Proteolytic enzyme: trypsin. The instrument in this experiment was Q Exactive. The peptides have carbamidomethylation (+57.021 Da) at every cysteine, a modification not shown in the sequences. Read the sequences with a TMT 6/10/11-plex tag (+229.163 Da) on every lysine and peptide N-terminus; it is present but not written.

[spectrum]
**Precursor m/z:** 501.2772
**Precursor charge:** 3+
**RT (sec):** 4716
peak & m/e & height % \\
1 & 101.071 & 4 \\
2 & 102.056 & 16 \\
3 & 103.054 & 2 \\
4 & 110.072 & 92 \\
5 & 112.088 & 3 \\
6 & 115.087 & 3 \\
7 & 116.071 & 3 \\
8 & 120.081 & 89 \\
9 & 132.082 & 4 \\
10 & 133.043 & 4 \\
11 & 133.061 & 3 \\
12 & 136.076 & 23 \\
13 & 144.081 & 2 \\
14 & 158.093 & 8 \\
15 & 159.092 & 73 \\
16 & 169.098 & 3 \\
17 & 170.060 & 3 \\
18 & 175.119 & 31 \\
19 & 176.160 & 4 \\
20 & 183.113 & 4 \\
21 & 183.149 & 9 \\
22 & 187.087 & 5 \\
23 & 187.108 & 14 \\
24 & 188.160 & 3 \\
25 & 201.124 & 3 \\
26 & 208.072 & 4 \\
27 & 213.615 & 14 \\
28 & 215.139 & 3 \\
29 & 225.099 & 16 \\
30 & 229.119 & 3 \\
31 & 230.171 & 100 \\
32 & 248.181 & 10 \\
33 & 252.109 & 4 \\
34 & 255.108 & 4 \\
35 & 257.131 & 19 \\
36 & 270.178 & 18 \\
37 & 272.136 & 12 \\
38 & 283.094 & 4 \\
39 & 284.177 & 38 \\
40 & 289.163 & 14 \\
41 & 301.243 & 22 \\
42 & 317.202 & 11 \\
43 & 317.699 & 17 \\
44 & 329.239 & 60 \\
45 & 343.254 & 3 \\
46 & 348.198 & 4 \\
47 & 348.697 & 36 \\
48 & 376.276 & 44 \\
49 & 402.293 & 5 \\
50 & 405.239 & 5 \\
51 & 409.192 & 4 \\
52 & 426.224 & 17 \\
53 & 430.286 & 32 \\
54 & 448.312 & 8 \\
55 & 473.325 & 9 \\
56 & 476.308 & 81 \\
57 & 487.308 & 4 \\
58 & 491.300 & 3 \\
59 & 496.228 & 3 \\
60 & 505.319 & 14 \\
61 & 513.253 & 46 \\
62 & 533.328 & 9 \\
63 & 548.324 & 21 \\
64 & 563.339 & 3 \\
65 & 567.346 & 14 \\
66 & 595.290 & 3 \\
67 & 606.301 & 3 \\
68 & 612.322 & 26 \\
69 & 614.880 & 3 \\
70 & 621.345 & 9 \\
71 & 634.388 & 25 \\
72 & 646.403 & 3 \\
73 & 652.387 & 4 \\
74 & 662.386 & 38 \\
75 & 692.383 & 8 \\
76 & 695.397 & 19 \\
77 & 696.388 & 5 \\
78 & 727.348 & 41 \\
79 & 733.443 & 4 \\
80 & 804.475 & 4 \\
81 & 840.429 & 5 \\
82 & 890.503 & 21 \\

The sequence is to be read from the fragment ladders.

The precursor, m/z 501.2772 with charge state 3+, has neutral mass 1500.810 Da.

Start at 19.018 (water plus a proton) and follow the y series from the C-terminus:
y1 175.119: +156.101 = R
y2 289.163: +114.044 = N
y3 426.224: +137.061 = H
y4 513.253: +87.029 = S
y5 612.322: +99.069 = V
y6 727.348: +115.026 = D
y7 840.429: +113.081 = L/I
Interval from the last y ion to the full peptide (MH+): 661.39 = a stretch that the mass alone does not identify

Reading the b ions from the N-terminus, with a proton (1.007) as the start:
b1 329.239: +328.232 = V with the terminal +229.16
b2 476.308: +147.069 = F
b3 662.386: +186.078 = W
b5 890.503: +228.117 = perhaps D + L/I, or E + V (order unknown)

The spectrum is assigned to VFWLDVSHNR, calculated mass 1500.804 Da. The ladders do not distinguish L from I.

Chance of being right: 99%
Fragment annotation: 110.07 = imm H, 112.09 = imm R-NH3, 120.08 = imm F, 158.09 = y1-NH3, 159.09 = imm W, 169.10 = internal VS-H2O, 175.12 = y1, 187.11 = internal VS, 201.12 = internal LD-CO, 213.62 = y3(2+), 225.10 = internal SH, 229.12 = internal LD, 230.17 = cleaved tag, 252.11 = internal HN, 257.13 = y4(2+), 272.14 = y2-NH3, 289.16 = y2, 301.24 = a1, 329.24 = b1, 409.19 = y3-NH3, 426.22 = y3, 448.31 = a2, 476.31 = b2, 496.23 = y4-NH3, 513.25 = y4, 595.29 = y5-NH3, 612.32 = y5, 634.39 = a3, 662.39 = b3, 727.35 = y6, 840.43 = y7, 890.50 = b5